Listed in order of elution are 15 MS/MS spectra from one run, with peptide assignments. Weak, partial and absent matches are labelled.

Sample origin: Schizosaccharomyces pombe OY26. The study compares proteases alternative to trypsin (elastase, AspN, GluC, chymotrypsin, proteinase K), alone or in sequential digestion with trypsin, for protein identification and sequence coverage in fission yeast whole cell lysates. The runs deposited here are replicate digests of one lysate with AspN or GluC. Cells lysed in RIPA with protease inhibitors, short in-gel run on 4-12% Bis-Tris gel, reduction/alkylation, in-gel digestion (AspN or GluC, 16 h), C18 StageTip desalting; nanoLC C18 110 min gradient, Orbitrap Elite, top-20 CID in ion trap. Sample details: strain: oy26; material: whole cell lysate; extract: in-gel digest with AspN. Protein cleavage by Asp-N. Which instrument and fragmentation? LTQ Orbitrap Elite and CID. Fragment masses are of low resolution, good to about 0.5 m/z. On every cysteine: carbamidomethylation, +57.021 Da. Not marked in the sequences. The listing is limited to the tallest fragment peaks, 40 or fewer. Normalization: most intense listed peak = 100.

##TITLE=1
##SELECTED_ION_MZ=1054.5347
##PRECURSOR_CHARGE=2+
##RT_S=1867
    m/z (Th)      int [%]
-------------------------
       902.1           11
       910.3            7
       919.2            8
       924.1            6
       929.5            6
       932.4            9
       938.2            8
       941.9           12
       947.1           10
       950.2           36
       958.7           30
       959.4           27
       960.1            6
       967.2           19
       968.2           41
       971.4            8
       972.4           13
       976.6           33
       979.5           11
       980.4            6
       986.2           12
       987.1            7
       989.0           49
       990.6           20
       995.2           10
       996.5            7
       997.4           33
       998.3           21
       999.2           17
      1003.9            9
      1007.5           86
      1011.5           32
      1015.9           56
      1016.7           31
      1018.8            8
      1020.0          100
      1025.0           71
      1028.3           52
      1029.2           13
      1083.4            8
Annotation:
- y7+, 1007.5
Interpretation: DERRYAPRGEYRRNNR 90%

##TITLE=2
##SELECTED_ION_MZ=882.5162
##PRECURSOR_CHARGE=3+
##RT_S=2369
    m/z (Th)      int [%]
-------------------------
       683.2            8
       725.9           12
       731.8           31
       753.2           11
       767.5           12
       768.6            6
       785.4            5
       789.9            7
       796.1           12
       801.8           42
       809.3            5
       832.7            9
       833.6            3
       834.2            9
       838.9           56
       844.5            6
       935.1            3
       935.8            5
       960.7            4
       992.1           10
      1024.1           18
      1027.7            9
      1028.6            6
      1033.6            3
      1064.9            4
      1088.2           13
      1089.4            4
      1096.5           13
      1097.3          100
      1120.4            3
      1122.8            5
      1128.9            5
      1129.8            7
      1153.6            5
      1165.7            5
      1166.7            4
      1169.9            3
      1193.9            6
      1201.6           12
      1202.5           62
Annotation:
- y9+, 1027.7
- y11+, 1169.9
- y17++, 935.1
- y18++, 992.1
- y20++, 1096.5
- y22+++, 801.8
- b23+++, 834.2
- y20+++ or y6+, 731.8
- b11-H2O+ or y22++, 1201.6
- y9+ isotope, 1028.6
Interpretation: DQPLPIIKAENKEAAPAKKAEKKK 90%

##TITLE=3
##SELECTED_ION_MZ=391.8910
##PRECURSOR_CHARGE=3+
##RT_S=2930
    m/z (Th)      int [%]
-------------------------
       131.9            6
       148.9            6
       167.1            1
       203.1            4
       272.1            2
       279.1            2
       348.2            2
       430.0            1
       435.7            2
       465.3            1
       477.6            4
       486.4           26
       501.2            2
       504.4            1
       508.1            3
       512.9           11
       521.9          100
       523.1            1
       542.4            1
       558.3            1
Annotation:
- y1+, 131.9
- y2+, 203.1
- b4+, 501.2
- b9++, 486.4
- b10++, 521.9
- b10-H2O++, 512.9
Interpretation: DRQTGKTAIAL 99%

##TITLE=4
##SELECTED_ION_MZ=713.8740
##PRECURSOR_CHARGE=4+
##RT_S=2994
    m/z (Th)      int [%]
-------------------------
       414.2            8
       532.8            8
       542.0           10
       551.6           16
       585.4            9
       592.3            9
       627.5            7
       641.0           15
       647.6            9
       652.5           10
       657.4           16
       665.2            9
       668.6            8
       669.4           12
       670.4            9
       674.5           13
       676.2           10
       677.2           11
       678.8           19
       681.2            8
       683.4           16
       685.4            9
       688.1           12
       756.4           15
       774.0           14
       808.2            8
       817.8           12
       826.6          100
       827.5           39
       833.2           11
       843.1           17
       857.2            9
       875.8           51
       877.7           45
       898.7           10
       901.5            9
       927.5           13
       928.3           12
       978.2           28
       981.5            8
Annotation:
- y14++, 826.6
- y14+++, 551.6
- y16++, 927.5
- y17++, 978.2
- y17+++, 652.5
- b4+, 414.2
- b7+, 627.5
- b8+, 756.4
- y6-NH3+, 685.4
- b11-H2O+, 981.5
- b14-H2O++, 641.0
Interpretation: DAVKAAAEAATTTPVTKKHQMPKHYAS 90%

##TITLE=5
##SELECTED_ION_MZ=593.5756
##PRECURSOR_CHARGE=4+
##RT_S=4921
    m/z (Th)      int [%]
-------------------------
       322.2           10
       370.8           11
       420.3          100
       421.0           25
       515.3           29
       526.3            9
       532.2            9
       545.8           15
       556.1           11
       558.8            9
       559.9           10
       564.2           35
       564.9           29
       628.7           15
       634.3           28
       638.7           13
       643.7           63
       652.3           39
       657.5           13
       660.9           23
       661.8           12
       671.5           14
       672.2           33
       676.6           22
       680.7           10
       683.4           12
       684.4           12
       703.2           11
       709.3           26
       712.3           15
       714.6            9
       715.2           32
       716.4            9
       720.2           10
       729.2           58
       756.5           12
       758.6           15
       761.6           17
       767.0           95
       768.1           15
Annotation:
- y4+, 515.3
- y5+, 643.7
- y7++, 420.3
- y12++, 683.4
- y13++, 761.6
- y17+++, 672.2
- y18+++, 715.2
- b11++, 660.9
- b13++, 767.0
Interpretation: DNELQHLRNSLPDPVKIQRV 99%

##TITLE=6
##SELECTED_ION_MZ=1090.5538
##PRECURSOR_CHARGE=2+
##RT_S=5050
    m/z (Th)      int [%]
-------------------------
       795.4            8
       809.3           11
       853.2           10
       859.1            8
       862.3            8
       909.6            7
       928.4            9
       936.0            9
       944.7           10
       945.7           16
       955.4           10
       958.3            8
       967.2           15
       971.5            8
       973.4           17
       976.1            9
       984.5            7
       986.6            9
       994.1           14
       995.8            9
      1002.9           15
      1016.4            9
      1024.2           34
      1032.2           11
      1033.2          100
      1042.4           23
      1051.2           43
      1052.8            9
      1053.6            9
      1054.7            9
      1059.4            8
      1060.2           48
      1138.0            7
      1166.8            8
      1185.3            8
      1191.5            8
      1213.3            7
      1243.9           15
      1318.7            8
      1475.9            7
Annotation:
- y13+, 1318.7
- y20++, 984.5
- y21++, 1033.2
- b9+, 862.3
- b19++, 967.2
- y21-H2O++, 1024.2
- b10-NH3+, 973.4
Interpretation: DPTFASSGVKRGEGLMVVTATG 90%

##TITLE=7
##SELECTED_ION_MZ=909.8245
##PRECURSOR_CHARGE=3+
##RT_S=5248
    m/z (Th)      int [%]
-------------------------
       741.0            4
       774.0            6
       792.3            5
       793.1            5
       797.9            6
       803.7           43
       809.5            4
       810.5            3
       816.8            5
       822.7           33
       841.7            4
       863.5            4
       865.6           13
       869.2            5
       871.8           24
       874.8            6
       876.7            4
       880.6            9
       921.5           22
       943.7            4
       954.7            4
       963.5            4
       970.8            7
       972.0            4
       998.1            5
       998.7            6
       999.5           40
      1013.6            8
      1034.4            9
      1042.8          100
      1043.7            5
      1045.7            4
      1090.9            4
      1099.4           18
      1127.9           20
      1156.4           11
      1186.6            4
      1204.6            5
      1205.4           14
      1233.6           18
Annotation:
- y19++, 970.8
- y20++, 999.5
- y21++, 1042.8
- y22++, 1099.4
- y23++, 1127.9
- y24++, 1156.4
- y25+++, 803.7
- y26++, 1233.6
- y26+++, 822.7
- y27+++, 871.8
- y9-H2O+ or b27+++, 880.6
Interpretation: DFGPGGISGVGSLTRANKDGQGVRVIVA 90%

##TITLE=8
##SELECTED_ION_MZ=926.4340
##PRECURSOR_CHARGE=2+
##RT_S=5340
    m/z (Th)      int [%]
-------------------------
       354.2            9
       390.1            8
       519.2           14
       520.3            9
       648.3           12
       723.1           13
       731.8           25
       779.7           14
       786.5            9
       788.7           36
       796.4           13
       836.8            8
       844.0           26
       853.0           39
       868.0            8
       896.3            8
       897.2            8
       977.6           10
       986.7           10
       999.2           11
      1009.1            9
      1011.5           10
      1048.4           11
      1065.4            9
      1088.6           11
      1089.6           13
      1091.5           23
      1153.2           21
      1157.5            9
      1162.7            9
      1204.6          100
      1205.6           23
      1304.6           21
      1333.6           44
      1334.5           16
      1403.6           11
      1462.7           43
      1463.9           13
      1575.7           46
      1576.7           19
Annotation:
- y3+, 390.1
- y4+, 519.2
- y5+, 648.3
- y9+, 1088.6
- y11+, 1304.6
- y12+, 1403.6
- b10+, 1091.5
- b11+, 1204.6
- b12+, 1333.6
- b13+, 1462.7
- b13++, 731.8
- b14+, 1575.7
- b14++, 788.7
- b15++, 853.0
- b11+ isotope, 1205.6
- b12+ isotope, 1334.5
- b14+ isotope, 1576.7
Interpretation: DGIYVSERGNIEELEE 99%

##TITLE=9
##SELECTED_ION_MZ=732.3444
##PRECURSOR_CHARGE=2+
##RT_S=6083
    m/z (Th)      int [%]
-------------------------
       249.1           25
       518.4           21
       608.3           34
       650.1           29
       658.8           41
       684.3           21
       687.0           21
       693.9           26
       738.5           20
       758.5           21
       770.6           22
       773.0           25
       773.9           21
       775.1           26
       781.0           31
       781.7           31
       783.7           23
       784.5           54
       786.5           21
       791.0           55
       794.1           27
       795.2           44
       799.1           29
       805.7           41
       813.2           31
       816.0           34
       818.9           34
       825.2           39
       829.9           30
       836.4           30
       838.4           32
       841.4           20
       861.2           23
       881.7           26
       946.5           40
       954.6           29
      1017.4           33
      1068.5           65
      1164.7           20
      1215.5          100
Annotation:
- y2+, 249.1
- y8+, 946.5
- y9+, 1017.4
- b5+, 518.4
- b8+, 841.4
- b9+, 954.6
- b10+, 1068.5
- b11+, 1215.5
- b11++, 608.3
- b12++, 658.8
Interpretation: DALFAGEHINFTE 99%

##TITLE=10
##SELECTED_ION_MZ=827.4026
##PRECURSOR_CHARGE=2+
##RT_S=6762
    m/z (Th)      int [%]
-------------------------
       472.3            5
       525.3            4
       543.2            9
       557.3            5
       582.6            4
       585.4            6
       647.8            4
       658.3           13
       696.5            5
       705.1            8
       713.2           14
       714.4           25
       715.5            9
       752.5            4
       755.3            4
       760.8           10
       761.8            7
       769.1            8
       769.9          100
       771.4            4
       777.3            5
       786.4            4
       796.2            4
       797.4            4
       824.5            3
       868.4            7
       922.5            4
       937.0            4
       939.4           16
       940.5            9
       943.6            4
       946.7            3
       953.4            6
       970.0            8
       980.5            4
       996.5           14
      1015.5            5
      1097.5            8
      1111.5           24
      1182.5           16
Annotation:
- y5+, 557.3
- y6+, 658.3
- y7+, 786.4
- y10+, 1111.5
- y11+, 1182.5
- b5+, 472.3
- b6+, 543.2
- b8+, 755.3
- b9+, 868.4
- b10+, 996.5
- b11+, 1097.5
- b6-H2O+, 525.3
Interpretation: DEGGIAPDLQTPQEAL 90%

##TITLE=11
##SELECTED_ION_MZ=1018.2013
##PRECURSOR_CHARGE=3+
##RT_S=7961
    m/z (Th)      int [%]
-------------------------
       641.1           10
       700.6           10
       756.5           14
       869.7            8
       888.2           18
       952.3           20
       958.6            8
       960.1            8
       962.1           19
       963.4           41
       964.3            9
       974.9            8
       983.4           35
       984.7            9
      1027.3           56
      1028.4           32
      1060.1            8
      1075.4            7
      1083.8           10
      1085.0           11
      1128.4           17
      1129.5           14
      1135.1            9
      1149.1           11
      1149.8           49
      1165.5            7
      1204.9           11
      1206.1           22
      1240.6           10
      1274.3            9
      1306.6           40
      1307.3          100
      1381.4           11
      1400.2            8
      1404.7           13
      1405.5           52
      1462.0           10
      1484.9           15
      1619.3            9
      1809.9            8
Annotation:
- y9+, 888.2
- y18++, 963.4
- y19++, 1027.3
- y20++, 1083.8
- y21++, 1149.1
- y22++, 1206.1
- b7+, 756.5
- b10+, 1128.4
- b24++, 1306.6
- b26++, 1404.7
- y17-H2O+, 1809.9
- b9-NH3+, 983.4
- b10+ isotope, 1129.5
Interpretation: DVNNSLIMIQPTLQSFSFEHPGGVPVLL 90%

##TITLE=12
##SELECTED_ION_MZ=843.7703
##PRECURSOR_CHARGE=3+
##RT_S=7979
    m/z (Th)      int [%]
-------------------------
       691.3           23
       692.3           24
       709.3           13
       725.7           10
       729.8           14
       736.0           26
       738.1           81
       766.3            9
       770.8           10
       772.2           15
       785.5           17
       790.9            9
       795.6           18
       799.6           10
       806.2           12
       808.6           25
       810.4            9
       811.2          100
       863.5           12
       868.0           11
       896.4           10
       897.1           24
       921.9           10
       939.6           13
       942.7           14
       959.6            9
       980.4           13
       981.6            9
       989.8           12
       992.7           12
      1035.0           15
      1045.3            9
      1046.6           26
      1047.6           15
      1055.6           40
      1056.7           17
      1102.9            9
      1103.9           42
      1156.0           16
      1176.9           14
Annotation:
- y6+, 691.3
- y8+, 863.5
- y13++, 709.3
- y14++, 738.1
- y16++, 868.0
- y17++, 896.4
- b8+, 795.6
- b10+, 1055.6
- y20++ or y10-NH3+, 1045.3
- b10+ isotope, 1056.7
Interpretation: DLVILALGFLGPEEQATAGMNVDR 90%

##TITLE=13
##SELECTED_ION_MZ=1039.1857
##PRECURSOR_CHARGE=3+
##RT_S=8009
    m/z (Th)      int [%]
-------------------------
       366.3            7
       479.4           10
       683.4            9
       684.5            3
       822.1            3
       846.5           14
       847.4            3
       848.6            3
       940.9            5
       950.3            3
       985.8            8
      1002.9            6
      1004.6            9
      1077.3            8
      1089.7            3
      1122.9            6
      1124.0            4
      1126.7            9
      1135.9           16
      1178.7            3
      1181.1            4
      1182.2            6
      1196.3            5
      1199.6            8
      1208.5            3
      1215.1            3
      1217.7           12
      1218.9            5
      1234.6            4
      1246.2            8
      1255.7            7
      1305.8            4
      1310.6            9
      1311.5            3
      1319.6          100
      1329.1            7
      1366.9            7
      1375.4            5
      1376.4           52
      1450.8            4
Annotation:
- y3+, 366.3
- y4+, 479.4
- y6+, 683.4
- y7+, 846.5
- y10+, 1089.7
- y12+, 1305.8
- y23++, 1329.1
- b21++, 1135.9
- b24++, 1319.6
- b20-H2O++, 1077.3
- b21-H2O++, 1126.7
- b25-H2O++, 1366.9
- b24-H2O++ or b24-NH3++, 1310.6
- y6+ isotope, 684.5
- y7+ isotope, 847.4
Interpretation: DTVGSFIDFAQTLTKWSESGVYGFLPHL 90%

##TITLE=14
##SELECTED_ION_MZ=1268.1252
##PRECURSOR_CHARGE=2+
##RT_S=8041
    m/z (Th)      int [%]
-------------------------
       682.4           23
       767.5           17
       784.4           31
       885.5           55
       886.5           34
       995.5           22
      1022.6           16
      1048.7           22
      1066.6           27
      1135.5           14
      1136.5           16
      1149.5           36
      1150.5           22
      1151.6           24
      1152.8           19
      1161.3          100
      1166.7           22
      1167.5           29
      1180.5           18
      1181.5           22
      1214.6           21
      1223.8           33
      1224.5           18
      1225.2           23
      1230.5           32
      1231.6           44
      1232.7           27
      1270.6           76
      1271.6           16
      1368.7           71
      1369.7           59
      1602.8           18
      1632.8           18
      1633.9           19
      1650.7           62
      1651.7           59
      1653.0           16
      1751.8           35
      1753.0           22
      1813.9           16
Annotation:
- y8+, 784.4
- y9+, 885.5
- y13+, 1368.7
- y15+, 1602.8
- b11+, 1167.5
- b15+, 1650.7
- b16+, 1751.8
- b11-H2O+, 1149.5
- b15-H2O+, 1632.8
- y9+ isotope, 886.5
- y13+ isotope, 1369.7
- b15-H2O+ isotope, 1633.9
- b15+ isotope, 1651.7
- b16+ isotope, 1753.0
Interpretation: DYSVSGNPLSFVPTWTPVIEAANA 60%

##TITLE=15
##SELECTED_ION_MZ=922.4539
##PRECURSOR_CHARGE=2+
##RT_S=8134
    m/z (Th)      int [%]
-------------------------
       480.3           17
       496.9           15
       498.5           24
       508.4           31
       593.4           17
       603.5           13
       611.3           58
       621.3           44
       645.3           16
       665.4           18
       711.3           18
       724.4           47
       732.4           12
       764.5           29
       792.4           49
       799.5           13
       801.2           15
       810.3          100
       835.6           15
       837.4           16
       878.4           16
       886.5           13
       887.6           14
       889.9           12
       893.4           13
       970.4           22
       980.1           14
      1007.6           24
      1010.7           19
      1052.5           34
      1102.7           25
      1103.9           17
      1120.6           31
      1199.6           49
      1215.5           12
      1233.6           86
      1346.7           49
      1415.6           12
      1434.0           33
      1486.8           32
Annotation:
- y6+, 611.3
- y7+, 724.4
- y8+, 837.4
- y10+, 1052.5
- y11+, 1199.6
- y14+, 1486.8
- b6+, 645.3
- b7+, 792.4
- b9+, 1007.6
- b10+, 1120.6
- b11+, 1233.6
- b12+, 1346.7
- b13+, 1434.0
- y5-H2O+, 480.3
- b10-H2O+, 1102.7
- b11-H2O+, 1215.5
- b13-H2O+, 1415.6
- a7+, 764.5
Interpretation: DEISSLFQSLILSSM[Oxidation]SA 99%